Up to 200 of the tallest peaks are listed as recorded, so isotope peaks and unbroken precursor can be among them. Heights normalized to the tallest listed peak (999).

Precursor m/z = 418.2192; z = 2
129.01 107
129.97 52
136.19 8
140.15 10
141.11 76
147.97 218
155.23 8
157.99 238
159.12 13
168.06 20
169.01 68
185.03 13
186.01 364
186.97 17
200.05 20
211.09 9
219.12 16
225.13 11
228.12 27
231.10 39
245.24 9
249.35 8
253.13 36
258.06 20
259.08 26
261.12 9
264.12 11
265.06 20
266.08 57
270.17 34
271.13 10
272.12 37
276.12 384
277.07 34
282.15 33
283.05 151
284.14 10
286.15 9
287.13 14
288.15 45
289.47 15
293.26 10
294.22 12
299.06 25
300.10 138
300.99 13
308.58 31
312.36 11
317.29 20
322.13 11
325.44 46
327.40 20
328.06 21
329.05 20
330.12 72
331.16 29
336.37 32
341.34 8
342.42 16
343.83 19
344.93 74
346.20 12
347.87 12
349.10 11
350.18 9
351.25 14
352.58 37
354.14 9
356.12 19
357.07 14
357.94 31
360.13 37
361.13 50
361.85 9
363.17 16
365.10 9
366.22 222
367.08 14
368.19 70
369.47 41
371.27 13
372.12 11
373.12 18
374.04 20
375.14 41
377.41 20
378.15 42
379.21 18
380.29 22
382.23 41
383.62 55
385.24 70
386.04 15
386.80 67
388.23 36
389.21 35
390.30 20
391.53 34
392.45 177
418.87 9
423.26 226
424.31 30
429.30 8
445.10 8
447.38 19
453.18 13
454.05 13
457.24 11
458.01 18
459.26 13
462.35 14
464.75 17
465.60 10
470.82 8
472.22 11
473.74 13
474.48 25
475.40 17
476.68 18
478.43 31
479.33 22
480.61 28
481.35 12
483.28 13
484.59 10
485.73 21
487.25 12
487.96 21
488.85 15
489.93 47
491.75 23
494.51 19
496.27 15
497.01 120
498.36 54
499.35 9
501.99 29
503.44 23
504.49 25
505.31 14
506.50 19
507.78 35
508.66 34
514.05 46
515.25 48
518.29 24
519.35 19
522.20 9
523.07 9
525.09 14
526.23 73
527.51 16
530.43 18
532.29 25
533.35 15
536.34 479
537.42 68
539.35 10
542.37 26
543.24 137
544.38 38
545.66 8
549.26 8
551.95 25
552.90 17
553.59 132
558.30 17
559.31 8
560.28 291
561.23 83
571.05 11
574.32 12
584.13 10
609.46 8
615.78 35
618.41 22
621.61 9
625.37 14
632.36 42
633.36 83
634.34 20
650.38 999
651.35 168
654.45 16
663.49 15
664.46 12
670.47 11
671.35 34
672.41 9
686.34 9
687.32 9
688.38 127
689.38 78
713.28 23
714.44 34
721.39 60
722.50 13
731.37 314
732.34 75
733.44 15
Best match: NANLFKE (prob. 99%)
Elemental formula: C37H58N10O12
Protein match: Ran-specific GTPase-activating protein 1 (sbp1, Q09717)
Taxon: Schizosaccharomyces pombe
Precursor neutral mass: 834.424 Da
Interpreted peaks: 147.97: y1+; 157.99: a2+; 169.01: b2-NH3+; 186.01: b2+; 259.08: y2-NH3+; 272.12: a3+; 276.12: y2+; 282.15: b3-H2O+; 283.05: b3-NH3+; 300.10: b3+; 423.26: y3+; 424.31: y3+ iso1; 518.29: y4-H2O+; 536.34: y4+; 537.42: y4+ iso1; 543.24: b5-NH3+; 544.38: b5-NH3+ iso1; 560.28: b5+; 561.23: b5+ iso1; 632.36: y5-H2O+; 633.36: y5-NH3+; 634.34: y5-NH3+ iso1; 650.38: y5+; 651.35: y5+ iso1; 671.35: b6-NH3+; 672.41: b6-NH3+ iso1; 688.38: b6+; 721.39: y6+; 722.50: y6+ iso1

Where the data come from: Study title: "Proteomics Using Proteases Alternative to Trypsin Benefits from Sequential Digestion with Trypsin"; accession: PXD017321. In terms of species, the sample is from Schizosaccharomyces pombe OY26. Cells lysed in RIPA with protease inhibitors, short in-gel run on 4-12% Bis-Tris gel, reduction/alkylation, in-gel digestion (AspN or GluC, 16 h), C18 StageTip desalting; nanoLC C18 110 min gradient, Orbitrap Elite, top-20 CID in ion trap. Conditions of this sample: strain: oy26; material: whole cell lysate; extract: in-gel digest with GluC. The peptides result from digestion with Glu-C. The mass spectrometer used was LTQ Orbitrap Elite, with CID as the fragmentation method. Fragment masses are of low resolution, good to about 0.5 m/z.